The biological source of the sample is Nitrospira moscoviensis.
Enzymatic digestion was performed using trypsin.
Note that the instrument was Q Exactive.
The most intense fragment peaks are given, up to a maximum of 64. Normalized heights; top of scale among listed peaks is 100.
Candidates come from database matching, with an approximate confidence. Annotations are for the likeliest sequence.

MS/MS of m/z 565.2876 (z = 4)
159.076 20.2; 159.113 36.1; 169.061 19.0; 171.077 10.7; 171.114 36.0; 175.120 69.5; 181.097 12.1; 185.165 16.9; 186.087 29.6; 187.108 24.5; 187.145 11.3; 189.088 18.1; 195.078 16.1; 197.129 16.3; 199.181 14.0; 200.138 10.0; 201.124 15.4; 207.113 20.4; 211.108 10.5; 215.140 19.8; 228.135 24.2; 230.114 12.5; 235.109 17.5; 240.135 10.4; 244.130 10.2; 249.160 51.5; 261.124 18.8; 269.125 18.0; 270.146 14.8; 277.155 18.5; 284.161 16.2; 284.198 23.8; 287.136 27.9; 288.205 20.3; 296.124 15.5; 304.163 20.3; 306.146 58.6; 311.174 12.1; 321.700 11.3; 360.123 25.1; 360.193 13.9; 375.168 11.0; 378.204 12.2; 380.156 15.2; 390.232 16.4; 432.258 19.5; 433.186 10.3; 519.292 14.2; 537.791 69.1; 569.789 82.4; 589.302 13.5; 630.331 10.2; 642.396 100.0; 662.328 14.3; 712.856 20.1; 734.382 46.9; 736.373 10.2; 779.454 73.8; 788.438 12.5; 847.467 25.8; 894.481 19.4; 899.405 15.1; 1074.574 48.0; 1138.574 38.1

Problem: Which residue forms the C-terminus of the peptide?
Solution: Arginine, i.e. R.

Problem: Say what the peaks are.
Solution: [(175.120, "y1+ +R"), (304.163, "y2+ +E"), (432.258, "y3+ +K"), (642.396, "y5+ +PL"), (321.700, "y5++"), (779.454, "y6+ +H"), (390.232, "y6++"), (894.481, "y7+ +D"), (1138.574, "y9+ +PM(ox)"), (569.789, "y9++"), (662.328, "y11++ +GQ"), (712.856, "y12++ +T"), (306.146, "b3+ +AAY"), (287.136, "y2-NH3+"), (1074.574, "y9-CH4SO+"), (537.791, "y9-CH4SO++"), (630.331, "y11-CH4SO++"), (589.302, "b6-H2O+"), (360.123, "int PM(ox)D"), (360.193, "int YLT-H2O"), (378.204, "int YLT")]

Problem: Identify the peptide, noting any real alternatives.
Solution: AAYLTSVQTGQPM(ox)DHPLKER
P(correct): 99%

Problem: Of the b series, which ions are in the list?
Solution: b3.